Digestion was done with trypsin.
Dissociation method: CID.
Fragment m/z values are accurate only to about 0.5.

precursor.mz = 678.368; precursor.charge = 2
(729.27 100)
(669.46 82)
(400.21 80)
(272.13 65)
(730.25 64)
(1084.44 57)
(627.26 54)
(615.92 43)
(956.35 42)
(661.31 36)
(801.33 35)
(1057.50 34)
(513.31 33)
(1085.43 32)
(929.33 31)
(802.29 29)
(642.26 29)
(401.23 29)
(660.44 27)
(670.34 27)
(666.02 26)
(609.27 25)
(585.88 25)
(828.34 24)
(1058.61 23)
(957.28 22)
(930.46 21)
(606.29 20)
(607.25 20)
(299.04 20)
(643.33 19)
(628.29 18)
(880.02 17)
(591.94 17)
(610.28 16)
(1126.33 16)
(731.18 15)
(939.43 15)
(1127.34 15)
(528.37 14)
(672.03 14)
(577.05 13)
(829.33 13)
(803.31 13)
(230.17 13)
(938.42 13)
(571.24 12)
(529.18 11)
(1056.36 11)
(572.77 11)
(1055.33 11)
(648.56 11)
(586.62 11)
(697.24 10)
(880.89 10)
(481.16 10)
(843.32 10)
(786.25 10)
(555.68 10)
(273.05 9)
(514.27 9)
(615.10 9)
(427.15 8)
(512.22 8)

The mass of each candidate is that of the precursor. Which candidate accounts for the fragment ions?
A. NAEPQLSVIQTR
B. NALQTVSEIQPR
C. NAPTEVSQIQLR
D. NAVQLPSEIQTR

Final answer: B, NALQTVSEIQPR.

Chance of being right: 0.99
Marked peaks: y2 = 272.13, b3 = 299.04, y3 = 400.21, y3 isotope = 401.23, b4 = 427.15, y4 = 513.31, y4 isotope = 514.27, y10++ = 585.88, b6-H2O = 609.27, b6 = 627.26, b6 isotope = 628.29, y5 = 642.26, prec-H2O++ = 669.46, b7-NH3 = 697.24, y6 = 729.27, y7 = 828.34, y7 isotope = 829.33, b8 = 843.32, y8 = 929.33, y8 isotope = 930.46, b9-H2O = 938.42, b9-NH3 = 939.43, b9 = 956.35, b9 isotope = 957.28, y9 = 1057.50, y9 isotope = 1058.61, b10 = 1084.44, b10 isotope = 1085.43